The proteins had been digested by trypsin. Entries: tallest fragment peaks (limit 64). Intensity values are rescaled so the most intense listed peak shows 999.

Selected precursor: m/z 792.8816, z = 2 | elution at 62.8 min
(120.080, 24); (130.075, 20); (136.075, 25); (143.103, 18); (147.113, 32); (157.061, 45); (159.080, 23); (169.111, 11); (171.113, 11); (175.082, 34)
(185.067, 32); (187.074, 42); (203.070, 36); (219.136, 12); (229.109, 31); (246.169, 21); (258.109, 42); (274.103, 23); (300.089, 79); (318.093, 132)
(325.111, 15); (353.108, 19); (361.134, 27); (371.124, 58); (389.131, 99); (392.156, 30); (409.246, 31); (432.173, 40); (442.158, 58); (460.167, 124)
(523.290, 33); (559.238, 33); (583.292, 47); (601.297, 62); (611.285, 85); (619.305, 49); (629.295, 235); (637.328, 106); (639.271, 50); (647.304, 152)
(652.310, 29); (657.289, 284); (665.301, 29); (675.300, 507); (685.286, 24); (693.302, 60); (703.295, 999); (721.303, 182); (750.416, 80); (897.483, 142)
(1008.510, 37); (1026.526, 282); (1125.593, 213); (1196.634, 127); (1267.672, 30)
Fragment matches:
147.113  y1 +K
409.246  y3 +YV
523.290  y4 +N
637.328  y5 +N
750.416  y6 +I
897.483  y7 +F
1026.526  y8 +E
1125.593  y9 +V
1196.634  y10 +A
1267.672  y11 +A
203.070  b2 +DS
318.093  b3 +D
389.131  b4 +A
460.167  b5 +A
559.238  b6 +V
1008.510  y8-H2O
371.124  b4-H2O
442.158  b5-H2O
361.134  a4
432.173  a5
258.109  internal DAA
274.103  internal SDA
392.156  internal NNY
120.080  F immonium
136.075  Y immonium
Sequence: DSDAAVEFINNYVK
Reliability: confident
Next best: none
Elemental formula: C70H105N17O25
Theoretical neutral mass: 1583.7468 Da
Mass error: +1.2 ppm
Explained intensity: 37%
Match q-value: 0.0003